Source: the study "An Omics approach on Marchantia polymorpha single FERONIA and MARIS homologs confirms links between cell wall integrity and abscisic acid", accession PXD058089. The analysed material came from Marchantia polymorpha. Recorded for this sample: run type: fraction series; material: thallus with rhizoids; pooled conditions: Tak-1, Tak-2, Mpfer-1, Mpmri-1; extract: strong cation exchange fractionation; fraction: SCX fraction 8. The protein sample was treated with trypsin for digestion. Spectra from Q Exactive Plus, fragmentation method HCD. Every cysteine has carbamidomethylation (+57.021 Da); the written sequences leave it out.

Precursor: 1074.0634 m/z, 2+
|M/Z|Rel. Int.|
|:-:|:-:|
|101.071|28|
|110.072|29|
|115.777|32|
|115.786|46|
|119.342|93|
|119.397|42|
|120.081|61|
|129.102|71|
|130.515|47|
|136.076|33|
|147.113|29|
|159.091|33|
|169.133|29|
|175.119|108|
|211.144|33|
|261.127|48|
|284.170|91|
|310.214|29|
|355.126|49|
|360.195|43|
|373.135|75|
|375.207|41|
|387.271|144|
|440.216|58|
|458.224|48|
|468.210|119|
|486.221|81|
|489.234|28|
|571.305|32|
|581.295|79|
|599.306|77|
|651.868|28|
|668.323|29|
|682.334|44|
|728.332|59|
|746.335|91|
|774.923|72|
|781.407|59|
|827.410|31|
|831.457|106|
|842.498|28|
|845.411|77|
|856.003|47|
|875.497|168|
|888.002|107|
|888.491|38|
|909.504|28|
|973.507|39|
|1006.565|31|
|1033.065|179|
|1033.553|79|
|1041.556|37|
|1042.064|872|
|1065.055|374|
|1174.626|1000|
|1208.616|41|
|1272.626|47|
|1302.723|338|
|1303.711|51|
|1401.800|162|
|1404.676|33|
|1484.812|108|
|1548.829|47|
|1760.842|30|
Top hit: EGADILM[+15.9949]VKPAMPYLDVIR (prob. 0.99)
Modifications: oxidation on M7
Molecular formula: C96H159N23O28S2
Matched intensity: 77%
Backbone bonds with an ion: 10 of 18
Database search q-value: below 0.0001
Precursor neutral mass: 2146.112 Da
Order taken from the database: E1-D4, P10-A11, P13-D16, V17-I18
Peak identities: 175.119 -> y1 | 387.271 -> y3 | 875.497 -> y7 | 1174.626 -> y10 | 1302.723 -> y11 | 651.868 -> y11++ | 1401.800 -> y12 | 1548.829 -> y13 | 774.923 -> y13++ | 831.457 -> y14++ | 888.002 -> y15++ | 373.135 -> b4 | 486.221 -> b5 | 599.306 -> b6 | 746.335 -> b7 | 845.411 -> b8 | 973.507 -> b9 | 571.305 -> b11++ | 1272.626 -> b12 | 1760.842 -> b16 | 856.003 -> y15-CH4SO++ | 355.126 -> b4-H2O | 468.210 -> b5-H2O | 581.295 -> b6-H2O | 728.332 -> b7-H2O | 781.407 -> b8-CH4SO | 827.410 -> b8-H2O | 909.504 -> b9-CH4SO | 458.224 -> a5 | 1042.064 -> precursor-CH4SO++ | 1065.055 -> precursor-H2O++ | 261.127 -> int LM[+15.9949] | 360.195 -> int LM[+15.9949]V | 375.207 -> int M[+15.9949]VK | 489.234 -> int PYLD | 136.076 -> immonium Y